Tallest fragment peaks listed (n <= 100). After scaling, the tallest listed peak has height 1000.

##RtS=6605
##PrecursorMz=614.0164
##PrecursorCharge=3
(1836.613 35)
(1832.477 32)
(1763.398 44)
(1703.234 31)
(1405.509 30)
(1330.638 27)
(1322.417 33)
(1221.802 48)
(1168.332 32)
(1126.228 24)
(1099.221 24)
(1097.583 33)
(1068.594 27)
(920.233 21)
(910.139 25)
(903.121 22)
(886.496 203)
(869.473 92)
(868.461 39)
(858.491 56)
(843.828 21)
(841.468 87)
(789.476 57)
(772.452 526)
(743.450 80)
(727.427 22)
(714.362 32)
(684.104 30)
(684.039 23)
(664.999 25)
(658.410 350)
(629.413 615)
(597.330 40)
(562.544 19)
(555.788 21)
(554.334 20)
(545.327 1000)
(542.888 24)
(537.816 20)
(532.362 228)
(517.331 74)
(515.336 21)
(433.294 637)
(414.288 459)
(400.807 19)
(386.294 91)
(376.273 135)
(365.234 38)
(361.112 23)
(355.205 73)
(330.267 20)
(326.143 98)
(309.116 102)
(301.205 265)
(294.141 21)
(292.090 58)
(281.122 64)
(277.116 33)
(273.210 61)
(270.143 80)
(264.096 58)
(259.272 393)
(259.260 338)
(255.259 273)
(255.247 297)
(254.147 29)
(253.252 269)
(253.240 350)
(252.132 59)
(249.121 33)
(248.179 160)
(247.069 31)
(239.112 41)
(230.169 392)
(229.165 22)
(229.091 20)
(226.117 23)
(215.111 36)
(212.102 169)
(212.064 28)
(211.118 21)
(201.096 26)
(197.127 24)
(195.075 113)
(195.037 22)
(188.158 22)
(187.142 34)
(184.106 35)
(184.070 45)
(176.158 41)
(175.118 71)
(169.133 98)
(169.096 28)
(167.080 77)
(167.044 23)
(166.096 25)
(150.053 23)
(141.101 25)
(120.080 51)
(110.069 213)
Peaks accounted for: {"169.13": "PV-CO internal", "184.11": "NP-CO internal", "197.13": "PV internal", "201.10": "NN-CO internal", "212.10": "NP internal", "229.09": "NN internal", "230.17": "whole tag", "254.15": "PVG internal", "273.21": "a1", "301.21": "b1", "326.14": "NNP internal", "376.27": "y1", "386.29": "a2", "414.29": "b2", "433.29": "y2", "515.34": "y3-NH3", "517.33": "a3", "532.36": "y3", "545.33": "b3", "629.41": "y4", "658.41": "b4", "743.45": "y5", "772.45": "b5", "869.47": "b6-NH3", "886.50": "b6", "1068.59": "y8", "1097.58": "b8"}
Leading candidate: (+229.16)-AIMINNPNNPVGK(+229.16)
Confidence: 0.99
Mods: a TMT 6/10/11-plex tag on the N-terminus and a TMT 6/10/11-plex tag on K13
Calculated mass: 1839.0442 Da
Precursor mass error: -9.2 ppm
Matched intensity: 55%
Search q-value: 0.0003
Protein: Kynurenine---oxoglutarate transaminase / cysteine-S-conjugate beta-lyase / glutamine (MGAL_10B066677, A0A8B6CIR3)
Location: 253-265
Protein's organism: Mytilus galloprovincialis
Neutral mass: 1839.027 Da
Order not fixed by the main ion series: P7-N8

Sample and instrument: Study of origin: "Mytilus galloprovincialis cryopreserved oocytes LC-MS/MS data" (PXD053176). Organism: Mytilus galloprovincialis. Conditions of this sample: material: oocytes; multiplexed conditions: seawater control, DMSO 1.5 M, ethylene glycol 1.5 M, each cryoprotectant with flash freezing or monitored slow freezing; fraction: 7. Enzyme used for proteolysis: trypsin. Mass spectrometer used: LTQ Orbitrap Elite.